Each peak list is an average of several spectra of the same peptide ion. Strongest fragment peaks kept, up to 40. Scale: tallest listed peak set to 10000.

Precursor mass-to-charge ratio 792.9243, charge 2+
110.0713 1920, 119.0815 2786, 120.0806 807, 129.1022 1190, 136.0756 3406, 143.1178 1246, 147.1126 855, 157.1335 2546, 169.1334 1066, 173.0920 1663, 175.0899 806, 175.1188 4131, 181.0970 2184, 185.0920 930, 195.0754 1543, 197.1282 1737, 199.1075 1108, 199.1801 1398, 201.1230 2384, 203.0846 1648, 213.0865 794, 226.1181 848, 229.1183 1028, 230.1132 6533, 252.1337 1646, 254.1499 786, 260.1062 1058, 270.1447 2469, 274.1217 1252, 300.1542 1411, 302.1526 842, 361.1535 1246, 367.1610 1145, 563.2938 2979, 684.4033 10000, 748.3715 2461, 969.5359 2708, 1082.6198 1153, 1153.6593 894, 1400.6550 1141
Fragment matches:
* 684.4033 = y6
* 230.1132 = b2
* 175.1188 = y1
* 969.5359 = y9
* 274.1217 = int MAA
* 361.1535 = b3
* 1082.6198 = y10
* 1153.6593 = y11
* 213.0865 = b2-17
Best candidate: TQMAALGIDPVIAER
ID confidence: 0.99
PTMs: none
Elemental formula: C68H117N19O22S
Residues whose order the peaks leave open: T1-Q2, G7-D9, P10-E14

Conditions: organism=Escherichia coli. Fragmentation was done with HCD.